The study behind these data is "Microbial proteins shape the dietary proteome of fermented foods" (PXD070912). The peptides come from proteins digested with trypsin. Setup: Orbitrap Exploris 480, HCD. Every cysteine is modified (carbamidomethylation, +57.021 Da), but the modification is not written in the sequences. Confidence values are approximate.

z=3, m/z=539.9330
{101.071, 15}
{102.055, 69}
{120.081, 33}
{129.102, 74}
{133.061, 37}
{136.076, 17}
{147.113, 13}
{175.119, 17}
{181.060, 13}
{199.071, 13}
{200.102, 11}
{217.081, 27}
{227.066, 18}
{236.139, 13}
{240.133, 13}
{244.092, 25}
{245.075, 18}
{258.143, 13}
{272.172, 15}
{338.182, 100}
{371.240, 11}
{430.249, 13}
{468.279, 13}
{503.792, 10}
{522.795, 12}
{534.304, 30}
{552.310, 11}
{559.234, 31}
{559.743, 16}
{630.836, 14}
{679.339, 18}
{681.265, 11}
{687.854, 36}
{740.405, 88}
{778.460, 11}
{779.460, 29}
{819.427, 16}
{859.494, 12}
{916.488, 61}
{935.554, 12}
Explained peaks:
175.119,y1
272.172,y2
371.240,y3
534.304,y4
916.488,y8
522.795,y9(2+)
630.836,y11(2+)
687.854,y12(2+)
244.092,b2
679.339,y12-NH3(2+)
227.066,b2-NH3
101.071,imm Q
102.055,imm E
136.076,imm Y
Peptide: DQNSEKPGEVYVPR
Conf.: 99%
Formula: C69H108N20O25
Error: -1.4 ppm
Cleavages seen: 8 of 13
Observed mass: 1616.777 Da
Residues the ladder does not order: D1-Q2, S4-E5, P7-V10